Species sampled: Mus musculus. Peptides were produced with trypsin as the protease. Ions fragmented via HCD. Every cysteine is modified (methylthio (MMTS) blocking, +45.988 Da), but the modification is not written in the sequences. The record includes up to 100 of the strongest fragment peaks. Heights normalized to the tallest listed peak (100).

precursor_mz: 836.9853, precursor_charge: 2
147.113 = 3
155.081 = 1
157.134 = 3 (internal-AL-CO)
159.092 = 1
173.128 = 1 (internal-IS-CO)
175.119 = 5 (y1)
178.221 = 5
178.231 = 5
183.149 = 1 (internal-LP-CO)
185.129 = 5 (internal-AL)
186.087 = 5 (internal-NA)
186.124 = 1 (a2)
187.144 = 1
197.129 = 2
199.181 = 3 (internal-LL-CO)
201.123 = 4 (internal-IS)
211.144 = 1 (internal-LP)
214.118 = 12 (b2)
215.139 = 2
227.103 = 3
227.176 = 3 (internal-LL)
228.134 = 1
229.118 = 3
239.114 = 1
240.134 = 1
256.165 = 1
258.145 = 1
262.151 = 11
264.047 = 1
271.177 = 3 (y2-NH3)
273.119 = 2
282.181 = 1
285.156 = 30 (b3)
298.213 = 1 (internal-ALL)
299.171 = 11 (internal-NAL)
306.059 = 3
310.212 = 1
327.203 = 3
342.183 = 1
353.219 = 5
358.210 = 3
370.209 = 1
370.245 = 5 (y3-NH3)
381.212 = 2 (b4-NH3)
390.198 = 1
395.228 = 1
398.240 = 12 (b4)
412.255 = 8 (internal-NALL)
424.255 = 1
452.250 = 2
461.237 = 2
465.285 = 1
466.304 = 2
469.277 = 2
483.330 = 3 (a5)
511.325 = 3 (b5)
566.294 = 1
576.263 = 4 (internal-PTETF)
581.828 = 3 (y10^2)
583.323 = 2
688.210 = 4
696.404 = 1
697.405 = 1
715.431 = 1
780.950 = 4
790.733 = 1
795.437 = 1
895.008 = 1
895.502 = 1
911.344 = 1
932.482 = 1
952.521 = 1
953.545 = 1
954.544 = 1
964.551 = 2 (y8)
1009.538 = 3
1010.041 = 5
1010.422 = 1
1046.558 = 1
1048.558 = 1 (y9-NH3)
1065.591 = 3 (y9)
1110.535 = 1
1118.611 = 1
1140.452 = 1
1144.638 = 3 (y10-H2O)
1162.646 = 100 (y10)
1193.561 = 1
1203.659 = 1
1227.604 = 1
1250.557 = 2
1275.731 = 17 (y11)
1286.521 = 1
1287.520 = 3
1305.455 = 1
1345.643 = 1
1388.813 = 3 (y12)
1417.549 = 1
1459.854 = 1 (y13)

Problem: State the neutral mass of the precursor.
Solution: The expression (m/z − 1.00728) × 2 evaluates to 1671.956 Da.

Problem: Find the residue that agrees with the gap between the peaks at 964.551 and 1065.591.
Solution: Gap of 101.040 observed, consistent with residue mass 101.048 for threonine (T).

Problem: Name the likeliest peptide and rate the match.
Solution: VNALLPTETFISVIR
Match confidence: very strong